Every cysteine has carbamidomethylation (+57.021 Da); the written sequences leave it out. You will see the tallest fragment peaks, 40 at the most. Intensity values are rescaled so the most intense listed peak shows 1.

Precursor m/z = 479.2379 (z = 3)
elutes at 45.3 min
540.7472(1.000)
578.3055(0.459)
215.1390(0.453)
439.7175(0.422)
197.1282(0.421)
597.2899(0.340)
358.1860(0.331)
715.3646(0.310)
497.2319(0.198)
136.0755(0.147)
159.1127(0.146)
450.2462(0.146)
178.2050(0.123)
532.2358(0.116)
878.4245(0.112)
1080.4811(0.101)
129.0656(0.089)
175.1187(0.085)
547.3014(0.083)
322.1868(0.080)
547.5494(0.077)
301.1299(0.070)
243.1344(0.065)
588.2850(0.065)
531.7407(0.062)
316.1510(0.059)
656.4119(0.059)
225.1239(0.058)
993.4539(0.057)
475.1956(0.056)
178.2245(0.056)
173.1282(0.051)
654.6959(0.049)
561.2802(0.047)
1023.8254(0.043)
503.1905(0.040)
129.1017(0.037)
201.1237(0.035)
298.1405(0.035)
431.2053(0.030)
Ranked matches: {"EIISDYHQQFR": 0.99}
Modifications: none; Calculated mass: 1434.6892 Da; Precursor mass error: +1.9 ppm; Matched intensity: 80%; Bond coverage: 9 of 10; Observed mass: 1434.692 Da
What each peak is: imm Y at 136.0755, IS-CO internal at 173.1282, y1 at 175.1187, IS internal at 201.1237, a2 at 215.1390, b2-H2O at 225.1239, b2 at 243.1344, ISD-H2O internal at 298.1405, YH internal at 301.1299, ISD internal at 316.1510, y2 at 322.1868, y5^2 at 358.1860, y6-NH3^2 at 431.2053, y6^2 at 439.7175, y3 at 450.2462, y7^2 at 497.2319, SDYH internal at 503.1905, y8-H2O^2 at 531.7407, y8-NH3^2 at 532.2358, y8^2 at 540.7472, y4-NH3 at 561.2802, y4 at 578.3055, y9-H2O^2 at 588.2850, y9^2 at 597.2899, y5 at 715.3646, y6 at 878.4245, y7 at 993.4539, y8 at 1080.4811

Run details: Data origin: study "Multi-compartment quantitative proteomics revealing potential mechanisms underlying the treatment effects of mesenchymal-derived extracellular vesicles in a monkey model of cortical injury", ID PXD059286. Species sampled: Macaca mulatta. Recorded for this sample: material: depleted plasma; health: cortical injury of primary motor cortex; time: 14 days after injury (before second infusion). Proteolysis was carried out with trypsin. Acquisition details: instrument Orbitrap Fusion Lumos, fragmentation HCD.